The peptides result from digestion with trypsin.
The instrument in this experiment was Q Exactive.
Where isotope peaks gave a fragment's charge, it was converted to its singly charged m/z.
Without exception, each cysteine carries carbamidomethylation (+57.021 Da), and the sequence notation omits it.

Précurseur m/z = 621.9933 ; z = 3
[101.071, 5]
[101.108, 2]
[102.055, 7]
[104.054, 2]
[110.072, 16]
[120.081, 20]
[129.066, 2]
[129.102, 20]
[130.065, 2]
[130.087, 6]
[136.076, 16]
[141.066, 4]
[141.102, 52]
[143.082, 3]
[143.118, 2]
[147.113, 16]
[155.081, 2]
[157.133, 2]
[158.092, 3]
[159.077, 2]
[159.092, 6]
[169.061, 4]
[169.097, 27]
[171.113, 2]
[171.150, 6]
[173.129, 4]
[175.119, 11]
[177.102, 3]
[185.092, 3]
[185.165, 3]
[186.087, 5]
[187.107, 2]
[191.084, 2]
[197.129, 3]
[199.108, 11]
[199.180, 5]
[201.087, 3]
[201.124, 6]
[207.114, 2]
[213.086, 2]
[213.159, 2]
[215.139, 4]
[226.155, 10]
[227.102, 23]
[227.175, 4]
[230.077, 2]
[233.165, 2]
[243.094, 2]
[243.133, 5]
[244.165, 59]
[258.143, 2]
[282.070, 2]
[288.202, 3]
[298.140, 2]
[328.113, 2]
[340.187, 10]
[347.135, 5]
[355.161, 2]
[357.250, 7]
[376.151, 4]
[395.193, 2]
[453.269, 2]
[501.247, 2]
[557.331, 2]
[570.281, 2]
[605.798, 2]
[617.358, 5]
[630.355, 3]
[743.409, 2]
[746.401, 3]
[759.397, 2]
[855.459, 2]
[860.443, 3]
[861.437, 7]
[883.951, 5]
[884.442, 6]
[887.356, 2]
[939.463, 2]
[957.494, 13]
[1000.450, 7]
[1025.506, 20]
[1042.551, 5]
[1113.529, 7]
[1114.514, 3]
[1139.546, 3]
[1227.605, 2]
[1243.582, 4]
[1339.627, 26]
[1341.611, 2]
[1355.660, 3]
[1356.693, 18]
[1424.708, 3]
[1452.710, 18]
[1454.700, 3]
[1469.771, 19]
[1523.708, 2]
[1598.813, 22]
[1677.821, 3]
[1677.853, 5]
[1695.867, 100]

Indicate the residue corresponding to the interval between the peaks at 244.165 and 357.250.
Difference 113.085, in line with leucine or isoleucine (L/I) (residue mass 113.084).

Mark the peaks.
y1 = 147.113, y2 = 244.165, y3 = 357.250, y5 = 557.331, y11 = 1356.693, y12 = 1469.771, y13 = 1598.813, y14 = 1695.867, y15++ = 883.951, b2 = 169.097, b4 = 395.193, y1-H2O = 129.102, y1-NH3 = 130.087, y2-H2O = 226.155, y14-H2O = 1677.853, a2 = 141.102, int PE-CO = 199.108, int II-CO = 199.180, int AE = 201.087, int EI-CO = 215.139, int PE = 227.102, int II = 227.175, int EI = 243.133, int APE = 298.140, int PEI = 340.187, int PEII = 453.269, immonium K = 101.108, immonium E = 102.055, immonium W = 159.092

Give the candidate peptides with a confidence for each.
PAPEIIWNRDDAELPK - very strong, 99%

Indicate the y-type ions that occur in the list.
y1, y2, y3, y5, y11, y12, y13, y14 and y15.

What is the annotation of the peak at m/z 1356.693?
m/z 1356.693 is identified as y11, representing the last 11 residues (IWNRDDAELPK), charge 1+.

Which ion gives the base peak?
At m/z 1695.867 the ion is y14, which denotes the last 14 residues (PEIIWNRDDAELPK), charge 1+.

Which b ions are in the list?
b2 and b4.